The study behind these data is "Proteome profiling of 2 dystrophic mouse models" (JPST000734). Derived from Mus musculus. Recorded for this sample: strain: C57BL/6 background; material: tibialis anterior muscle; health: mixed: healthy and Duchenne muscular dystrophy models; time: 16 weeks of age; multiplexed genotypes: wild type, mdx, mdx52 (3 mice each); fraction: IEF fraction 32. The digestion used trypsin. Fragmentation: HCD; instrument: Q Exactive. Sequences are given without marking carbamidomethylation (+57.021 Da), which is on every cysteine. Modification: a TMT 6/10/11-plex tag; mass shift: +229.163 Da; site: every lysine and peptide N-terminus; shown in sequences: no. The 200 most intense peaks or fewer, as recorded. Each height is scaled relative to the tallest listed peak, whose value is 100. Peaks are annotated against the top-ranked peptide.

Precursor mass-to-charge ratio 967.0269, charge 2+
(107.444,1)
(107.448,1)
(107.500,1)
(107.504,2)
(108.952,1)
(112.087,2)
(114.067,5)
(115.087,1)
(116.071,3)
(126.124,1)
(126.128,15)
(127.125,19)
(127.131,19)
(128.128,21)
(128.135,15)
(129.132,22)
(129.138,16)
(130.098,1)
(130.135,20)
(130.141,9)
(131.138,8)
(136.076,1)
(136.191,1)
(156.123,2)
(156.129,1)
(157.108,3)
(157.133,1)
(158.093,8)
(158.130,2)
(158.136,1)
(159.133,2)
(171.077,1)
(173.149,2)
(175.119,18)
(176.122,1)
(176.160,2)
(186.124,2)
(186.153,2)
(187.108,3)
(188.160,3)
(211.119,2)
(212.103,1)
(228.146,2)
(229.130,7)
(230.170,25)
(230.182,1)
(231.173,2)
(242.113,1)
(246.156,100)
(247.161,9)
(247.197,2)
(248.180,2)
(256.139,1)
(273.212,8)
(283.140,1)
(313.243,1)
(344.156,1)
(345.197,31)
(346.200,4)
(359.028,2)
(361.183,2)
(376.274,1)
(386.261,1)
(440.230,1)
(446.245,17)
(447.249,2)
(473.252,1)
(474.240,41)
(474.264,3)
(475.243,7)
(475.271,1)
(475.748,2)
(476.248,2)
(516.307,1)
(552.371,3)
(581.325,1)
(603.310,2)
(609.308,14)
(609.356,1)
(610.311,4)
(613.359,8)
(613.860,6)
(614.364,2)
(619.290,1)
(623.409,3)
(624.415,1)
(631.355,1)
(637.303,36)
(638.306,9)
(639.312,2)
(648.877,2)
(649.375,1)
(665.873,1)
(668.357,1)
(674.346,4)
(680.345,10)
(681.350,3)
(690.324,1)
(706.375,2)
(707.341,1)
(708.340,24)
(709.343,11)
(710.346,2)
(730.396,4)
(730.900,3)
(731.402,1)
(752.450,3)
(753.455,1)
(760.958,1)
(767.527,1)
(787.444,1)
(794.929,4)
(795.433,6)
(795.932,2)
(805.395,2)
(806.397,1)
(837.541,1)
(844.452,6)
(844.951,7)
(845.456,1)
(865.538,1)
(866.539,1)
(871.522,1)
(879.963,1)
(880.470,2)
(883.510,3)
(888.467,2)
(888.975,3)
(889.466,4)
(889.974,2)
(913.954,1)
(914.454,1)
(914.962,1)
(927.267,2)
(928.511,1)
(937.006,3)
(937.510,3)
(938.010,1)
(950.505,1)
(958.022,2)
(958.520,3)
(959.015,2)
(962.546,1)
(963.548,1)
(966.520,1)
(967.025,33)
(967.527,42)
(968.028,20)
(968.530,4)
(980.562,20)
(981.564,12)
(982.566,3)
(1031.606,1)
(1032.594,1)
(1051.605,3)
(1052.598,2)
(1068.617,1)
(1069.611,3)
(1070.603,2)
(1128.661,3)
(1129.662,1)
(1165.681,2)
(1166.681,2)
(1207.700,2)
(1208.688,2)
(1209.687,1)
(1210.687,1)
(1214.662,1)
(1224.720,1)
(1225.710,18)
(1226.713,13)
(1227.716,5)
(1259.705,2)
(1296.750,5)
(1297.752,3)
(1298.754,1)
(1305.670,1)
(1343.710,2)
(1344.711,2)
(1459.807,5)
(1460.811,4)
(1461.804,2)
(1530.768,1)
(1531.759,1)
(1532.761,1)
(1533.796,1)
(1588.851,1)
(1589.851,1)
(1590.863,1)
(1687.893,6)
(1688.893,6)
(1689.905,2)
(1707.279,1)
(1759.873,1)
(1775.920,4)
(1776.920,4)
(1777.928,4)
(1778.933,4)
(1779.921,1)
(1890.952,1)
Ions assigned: [(175.119, "y1"), (246.156, "y2"), (361.183, "y3"), (474.264, "y4"), (603.310, "y5"), (674.346, "y6"), (1031.606, "y7"), (516.307, "y7++"), (1128.661, "y8"), (1225.710, "y9"), (613.359, "y9++"), (1296.750, "y10"), (648.877, "y10++"), (1588.851, "y12"), (794.929, "y12++"), (345.197, "b1"), (474.240, "b2"), (637.303, "b3"), (708.340, "b4"), (805.395, "b5"), (1259.705, "b7"), (665.873, "b8++"), (730.396, "b9++"), (1687.893, "b11"), (844.452, "b11++"), (879.963, "b12++"), (157.108, "y1-H2O"), (158.093, "y1-NH3"), (228.146, "y2-H2O"), (229.130, "y2-NH3"), (344.156, "y3-NH3"), (1207.700, "y9-H2O"), (1208.688, "y9-NH3"), (619.290, "b3-H2O"), (690.324, "b4-H2O"), (446.245, "a2"), (609.308, "a3"), (680.345, "a4"), (958.022, "p-H2O++"), (958.520, "p-NH3++"), (967.025, "p++"), (552.371, "internal-PPK"), (623.409, "internal-APPK"), (752.450, "internal-PPKAE"), (865.538, "internal-PPKAEL"), (883.510, "internal-PKAELD"), (112.087, "immonium R-NH3"), (136.076, "immonium Y"), (230.170, "whole tag"), (126.124, "reporter ion"), (126.128, "reporter ion"), (127.125, "reporter ion"), (127.131, "reporter ion"), (128.128, "reporter ion"), (128.135, "reporter ion"), (129.132, "reporter ion"), (129.138, "reporter ion"), (130.135, "reporter ion"), (130.141, "reporter ion"), (131.138, "reporter ion"), (176.122, "y1 13C"), (231.173, "whole tag 13C"), (247.161, "y2 13C"), (346.200, "b1 13C"), (447.249, "a2 13C"), (475.243, "b2 13C"), (475.271, "y4 13C"), (476.248, "b2 13C2"), (610.311, "a3 13C"), (613.860, "y9++ 13C"), (614.364, "y9++ 13C2"), (624.415, "internal-APPK 13C"), (638.306, "b3 13C"), (639.312, "b3 13C2"), (649.375, "y10++ 13C"), (681.350, "a4 13C"), (709.343, "b4 13C"), (710.346, "b4 13C2"), (730.900, "b9++ 13C"), (731.402, "b9++ 13C2"), (753.455, "internal-PPKAE 13C"), (795.433, "y12++ 13C"), (795.932, "y12++ 13C2"), (806.397, "b5 13C"), (844.951, "b11++ 13C"), (845.456, "b11++ 13C2"), (866.539, "internal-PPKAEL 13C"), (959.015, "p-NH3++ 13C"), (967.527, "p++ 13C"), (968.028, "p++ 13C2"), (968.530, "p++ 13C3"), (1129.662, "y8 13C"), (1209.687, "y9-NH3 13C"), (1210.687, "y9-NH3 13C2"), (1226.713, "y9 13C"), (1227.716, "y9 13C2"), (1297.752, "y10 13C"), (1298.754, "y10 13C2"), (1589.851, "y12 13C"), (1590.863, "y12 13C2"), (1688.893, "b11 13C"), (1689.905, "b11 13C2")]
Sequence: DEYAPPKAELDAR - 0.99
Mods: only the fixed ones
Calculated mass: 1932.0358 Da
Error: +1.8 ppm
Backbone bonds with an ion: 12 of 12
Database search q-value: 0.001
Protein match: Titin (Ttn, A2ASS6)
Protein positions: 30828-30840